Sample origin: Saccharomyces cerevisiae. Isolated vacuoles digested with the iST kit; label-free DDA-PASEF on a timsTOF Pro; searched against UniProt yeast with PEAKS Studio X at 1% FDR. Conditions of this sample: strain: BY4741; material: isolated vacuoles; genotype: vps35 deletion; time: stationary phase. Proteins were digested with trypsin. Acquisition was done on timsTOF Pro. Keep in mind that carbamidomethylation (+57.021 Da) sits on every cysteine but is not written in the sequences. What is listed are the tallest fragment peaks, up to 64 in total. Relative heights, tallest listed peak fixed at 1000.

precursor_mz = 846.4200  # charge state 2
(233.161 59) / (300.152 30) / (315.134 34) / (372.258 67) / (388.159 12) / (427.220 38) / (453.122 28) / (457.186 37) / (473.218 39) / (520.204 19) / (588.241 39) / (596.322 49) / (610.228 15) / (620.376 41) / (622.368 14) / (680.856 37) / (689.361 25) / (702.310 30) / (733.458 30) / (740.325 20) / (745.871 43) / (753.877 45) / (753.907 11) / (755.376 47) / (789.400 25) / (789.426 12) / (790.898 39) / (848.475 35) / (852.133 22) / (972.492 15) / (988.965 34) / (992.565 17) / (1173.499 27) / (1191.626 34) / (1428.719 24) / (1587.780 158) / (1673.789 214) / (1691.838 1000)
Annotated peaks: 372.258 is y_3 +KPK | 620.376 is y_5 +FT | 733.458 is y_6 +L | 1191.626 is y_10 | 596.322 is y_10++ | 689.361 is y_11++ +W | 753.877 is y_12++ +E | 789.400 is y_13++ +A | 588.241 is b_5 | 1691.838 is parent
Rank 1: NAEWSNQELFTKPK [99%]
PTMs: none | Molecular formula: C76H114N20O24 | Calculated monoisotopic mass: 1690.8315 Da | Precursor error: -3.6 ppm | Share of listed intensity explained: 55% | Cleavages seen: 8 of 13 | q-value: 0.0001 | Taxon: Saccharomyces cerevisiae